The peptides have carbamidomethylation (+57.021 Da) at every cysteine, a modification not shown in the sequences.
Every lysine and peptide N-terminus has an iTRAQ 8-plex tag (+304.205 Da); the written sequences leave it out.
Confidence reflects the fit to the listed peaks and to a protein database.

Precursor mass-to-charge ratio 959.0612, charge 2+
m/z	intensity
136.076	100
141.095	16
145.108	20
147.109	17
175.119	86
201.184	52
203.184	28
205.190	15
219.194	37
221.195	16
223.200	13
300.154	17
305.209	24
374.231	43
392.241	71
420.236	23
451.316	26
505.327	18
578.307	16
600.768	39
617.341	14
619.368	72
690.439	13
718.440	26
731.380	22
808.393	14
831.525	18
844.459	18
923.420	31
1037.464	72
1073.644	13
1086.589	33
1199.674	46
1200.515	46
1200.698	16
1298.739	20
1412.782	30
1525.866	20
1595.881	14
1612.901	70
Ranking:
  SLNVLELLNGNSALR, confident
Mods: only the fixed ones | Formula: C76[13C]7H145N24[15N]O26 | Monoisotopic mass: 1916.0998 Da | Share of listed intensity explained: 46% | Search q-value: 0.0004 | Source protein: Cyclic nucleotide-binding domain-containing protein (PTTT1_LOCUS48088, A0A8J9T5M9) | Protein positions: 168-182 | Protein's organism: Phaeodactylum tricornutum
Peak assignments: {"y1": 175.119, "b3": 619.368, "b1": 392.241, "b13-NH3": 1612.901, "y11": 1199.674, "y10": 1086.589, "y13": 1412.782, "b4": 718.440, "y7": 731.380, "y14": 1525.866, "y12": 1298.739, "b5": 831.525, "y8": 844.459, "b2": 505.327, "y6": 617.341, "b7": 1073.644, "a4": 690.439}

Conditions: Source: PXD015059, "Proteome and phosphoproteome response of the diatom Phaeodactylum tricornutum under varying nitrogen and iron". The biological source of the sample is Phaeodactylum tricornutum. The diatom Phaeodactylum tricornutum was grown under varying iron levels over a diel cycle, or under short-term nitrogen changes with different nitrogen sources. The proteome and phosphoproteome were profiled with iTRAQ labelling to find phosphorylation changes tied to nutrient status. Sample details: material: cells. The digest was prepared with trypsin. The instrument was LTQ Orbitrap Velos.